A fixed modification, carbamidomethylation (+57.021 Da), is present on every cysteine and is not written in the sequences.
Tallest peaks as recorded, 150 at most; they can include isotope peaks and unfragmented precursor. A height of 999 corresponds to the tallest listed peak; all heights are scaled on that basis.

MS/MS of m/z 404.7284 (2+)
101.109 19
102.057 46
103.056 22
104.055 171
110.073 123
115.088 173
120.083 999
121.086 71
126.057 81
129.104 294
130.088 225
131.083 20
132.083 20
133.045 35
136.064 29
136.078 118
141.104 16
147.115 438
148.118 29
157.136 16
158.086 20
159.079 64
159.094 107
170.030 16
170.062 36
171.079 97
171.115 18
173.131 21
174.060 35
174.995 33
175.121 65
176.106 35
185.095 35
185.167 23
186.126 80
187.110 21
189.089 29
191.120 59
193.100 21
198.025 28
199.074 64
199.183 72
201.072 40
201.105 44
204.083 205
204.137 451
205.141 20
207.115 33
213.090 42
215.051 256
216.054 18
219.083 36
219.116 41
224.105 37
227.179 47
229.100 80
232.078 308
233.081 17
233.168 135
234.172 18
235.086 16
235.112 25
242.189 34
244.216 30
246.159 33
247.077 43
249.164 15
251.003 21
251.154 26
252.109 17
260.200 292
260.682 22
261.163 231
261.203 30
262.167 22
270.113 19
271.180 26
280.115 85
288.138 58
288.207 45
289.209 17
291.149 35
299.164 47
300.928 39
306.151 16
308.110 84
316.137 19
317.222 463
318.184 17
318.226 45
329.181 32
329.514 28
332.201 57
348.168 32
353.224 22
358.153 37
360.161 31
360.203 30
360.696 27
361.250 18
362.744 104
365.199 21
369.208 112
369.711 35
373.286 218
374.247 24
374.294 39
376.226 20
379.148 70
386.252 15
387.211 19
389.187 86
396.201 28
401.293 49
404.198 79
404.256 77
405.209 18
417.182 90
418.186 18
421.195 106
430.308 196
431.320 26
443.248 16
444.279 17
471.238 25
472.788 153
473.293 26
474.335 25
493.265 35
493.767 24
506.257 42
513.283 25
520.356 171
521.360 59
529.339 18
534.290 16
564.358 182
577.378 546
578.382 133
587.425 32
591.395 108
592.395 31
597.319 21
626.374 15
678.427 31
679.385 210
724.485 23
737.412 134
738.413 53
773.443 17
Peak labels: 147.12 = y1 | 204.14 = y2 | 317.22 = y3 | 430.31 = y4 | 577.38 = y5 | 737.41 = y6 | 369.21 = y6 2+ | 232.08 = b2 | 379.15 = b3 | 129.10 = y1-H2O | 130.09 = y1-NH3 | 186.13 = y2-H2O | 187.11 = y2-NH3 | 360.70 = y6-NH3 2+ | 204.08 = a2 | 171.12 = int LG | 199.18 = int LL-CO | 227.18 = int LL | 233.17 = int FL-CO | 261.16 = int FL | 280.12 = int CF-CO | 308.11 = int CF | 374.25 = int FLL | 421.20 = int CFL | 101.11 = Imm-K | 120.08 = Imm-F | 133.05 = Imm-C(cam) | 121.09 = Imm-F isotope | 148.12 = y1 isotope | 205.14 = y2 isotope | 233.08 = b2 isotope | 234.17 = int FL-CO isotope | 262.17 = int FL isotope | 318.23 = y3 isotope | 369.71 = y6 2+ isotope | 578.38 = y5 isotope | 738.41 = y6 isotope
Candidate peptides:
1. ACFLLGK (very high, 99%)
Chemical formula: C37H61N9O9S
Monoisotopic mass: 807.4313 Da
Precursor mass error: +13.5 ppm
Bond coverage: 6 of 6
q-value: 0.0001
Precursor neutral mass: 807.442 Da

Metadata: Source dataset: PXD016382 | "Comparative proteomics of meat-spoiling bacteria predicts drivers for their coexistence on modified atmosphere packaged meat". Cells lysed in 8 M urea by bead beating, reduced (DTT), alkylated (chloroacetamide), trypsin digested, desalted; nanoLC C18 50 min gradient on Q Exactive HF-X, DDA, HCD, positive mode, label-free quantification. Proteins were digested with trypsin. Data were collected with HCD fragmentation on Q Exactive HF-X.